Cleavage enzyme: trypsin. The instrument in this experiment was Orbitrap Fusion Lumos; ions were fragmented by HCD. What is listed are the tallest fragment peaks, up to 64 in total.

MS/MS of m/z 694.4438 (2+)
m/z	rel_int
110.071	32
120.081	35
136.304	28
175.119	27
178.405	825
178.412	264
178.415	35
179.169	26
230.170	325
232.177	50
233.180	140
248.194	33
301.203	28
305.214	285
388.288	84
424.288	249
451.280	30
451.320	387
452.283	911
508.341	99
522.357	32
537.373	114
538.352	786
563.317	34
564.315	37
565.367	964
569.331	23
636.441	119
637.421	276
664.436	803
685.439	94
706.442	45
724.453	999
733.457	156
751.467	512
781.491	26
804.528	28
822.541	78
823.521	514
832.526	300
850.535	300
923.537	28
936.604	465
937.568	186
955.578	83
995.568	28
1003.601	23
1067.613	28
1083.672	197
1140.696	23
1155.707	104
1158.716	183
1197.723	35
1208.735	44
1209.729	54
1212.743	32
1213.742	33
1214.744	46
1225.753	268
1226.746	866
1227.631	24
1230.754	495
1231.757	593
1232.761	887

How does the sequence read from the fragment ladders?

Precursor record: m/z 694.4438 | charge 2+ | neutral mass 1386.873 Da.

y series, read from the C-terminus, starting from water plus a proton (19.018):
y1 451.320: +432.302 = K(+304.21)
y2 538.352: +87.032 = S
y3 637.421: +99.069 = V
y4 724.453: +87.032 = S
y5 823.521: +99.068 = V
y6 936.604: +113.083 = L/I
MH+ minus the last y ion: 451.28 = F with the terminal +304.21

Take a proton (1.007) as the start and read the b series from the N-terminus:
b1 452.283: +451.276 = F with the terminal +304.21
b2 565.367: +113.084 = L/I
b3 664.436: +99.069 = V
b4 751.467: +87.031 = S
b5 850.535: +99.068 = V
b6 937.568: +87.033 = S
Step from the final b ion to the whole peptide (MH+ - H2O): 432.30 = K(+304.21)

The matched sequence, (tmtpro)-FLVSVSK(tmtpro), has a theoretical mass of 1386.873 Da. The mass differences alone cannot distinguish L from I.

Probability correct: 0.99
Ion assignments: 451.320 (y1), 538.352 (y2), 637.421 (y3), 724.453 (y4), 823.521 (y5), 936.604 (y6), 452.283 (b1), 565.367 (b2), 664.436 (b3), 751.467 (b4), 850.535 (b5), 937.568 (b6), 706.442 (y4-H2O), 733.457 (b4-H2O), 832.526 (b5-H2O), 424.288 (a1), 537.373 (a2), 636.441 (a3), 822.541 (a5), 685.439 (precursor-H2O(2+)), 120.081 (F immonium), 305.214 (intact tag)